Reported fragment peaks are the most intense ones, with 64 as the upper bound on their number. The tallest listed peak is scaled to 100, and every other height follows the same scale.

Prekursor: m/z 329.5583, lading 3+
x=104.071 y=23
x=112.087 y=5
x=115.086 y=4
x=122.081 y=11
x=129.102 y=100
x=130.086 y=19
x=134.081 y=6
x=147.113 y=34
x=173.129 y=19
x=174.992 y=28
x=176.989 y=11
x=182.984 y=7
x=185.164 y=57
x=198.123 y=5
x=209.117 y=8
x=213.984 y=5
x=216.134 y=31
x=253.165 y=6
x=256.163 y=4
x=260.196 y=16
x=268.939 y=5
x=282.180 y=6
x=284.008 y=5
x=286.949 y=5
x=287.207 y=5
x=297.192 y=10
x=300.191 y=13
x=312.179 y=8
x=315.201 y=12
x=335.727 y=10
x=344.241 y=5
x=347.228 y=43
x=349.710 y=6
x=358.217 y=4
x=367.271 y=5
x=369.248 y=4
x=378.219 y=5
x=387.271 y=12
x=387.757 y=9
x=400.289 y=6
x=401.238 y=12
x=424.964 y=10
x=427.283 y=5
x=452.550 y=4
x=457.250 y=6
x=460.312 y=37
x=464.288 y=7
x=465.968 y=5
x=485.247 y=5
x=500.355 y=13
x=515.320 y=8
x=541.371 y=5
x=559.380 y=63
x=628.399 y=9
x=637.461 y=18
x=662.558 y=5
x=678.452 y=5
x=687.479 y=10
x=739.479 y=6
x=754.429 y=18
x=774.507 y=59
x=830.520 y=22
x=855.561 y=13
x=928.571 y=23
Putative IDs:
#1 VLSSVKIKL (strong, 85%)
Modifications: none
Formula: C46H87N11O12
Intensity explained: 23%
From protein: Membrane metallo-endopeptidase-like 1 (MMEL1, Q495T6)
Position in protein: 358-366
Assignments:
x=104.071 y=23 ?
x=112.087 y=5 ?
x=115.086 y=4 ?
x=122.081 y=11 ?
x=129.102 y=100 ?
x=130.086 y=19 ?
x=134.081 y=6 ?
x=147.113 y=34 ?
x=173.129 y=19 ?
x=174.992 y=28 ?
x=176.989 y=11 ?
x=182.984 y=7 ?
x=185.164 y=57 a(2)
x=198.123 y=5 ?
x=209.117 y=8 ?
x=213.984 y=5 ?
x=216.134 y=31 ?
x=253.165 y=6 ?
x=256.163 y=4 ?
x=260.196 y=16 y(2)
x=268.939 y=5 ?
x=282.180 y=6 b(3)-H2O
x=284.008 y=5 ?
x=286.949 y=5 ?
x=287.207 y=5 ?
x=297.192 y=10 internal SVK-H2O
x=300.191 y=13 b(3)
x=312.179 y=8 ?
x=315.201 y=12 internal SVK
x=335.727 y=10 y(6)-NH3++
x=344.241 y=5 y(6)++
x=347.228 y=43 ?
x=349.710 y=6 ?
x=358.217 y=4 ?
x=367.271 y=5 ?
x=369.248 y=4 ?
x=378.219 y=5 ?
x=387.271 y=12 ?
x=387.757 y=9 y(7)++
x=400.289 y=6 ?
x=401.238 y=12 ?
x=424.964 y=10 ?
x=427.283 y=5 ?
x=452.550 y=4 ?
x=457.250 y=6 ?
x=460.312 y=37 ?
x=464.288 y=7 ?
x=465.968 y=5 ?
x=485.247 y=5 ?
x=500.355 y=13 ?
x=515.320 y=8 ?
x=541.371 y=5 ?
x=559.380 y=63 ?
x=628.399 y=9 ?
x=637.461 y=18 ?
x=662.558 y=5 ?
x=678.452 y=5 ?
x=687.479 y=10 y(6)
x=739.479 y=6 ?
x=754.429 y=18 ?
x=774.507 y=59 y(7)
x=830.520 y=22 ?
x=855.561 y=13 b(8)
x=928.571 y=23 ?

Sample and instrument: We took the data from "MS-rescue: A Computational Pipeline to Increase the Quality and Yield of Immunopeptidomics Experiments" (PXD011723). Organism: Homo sapiens. Recorded for this sample: strain: Jurkat; material: cells; health: T-cell acute lymphoblastic leukemia; treatment: lysis with sodium deoxycholate; dose: 0.25% (w/v); extract: HLA class I immunoprecipitation (W6/32); fraction: pooled odd fractions. Keep in mind that nobody digested this sample with a protease before measuring it. The mass spectrometer was Orbitrap Fusion Lumos.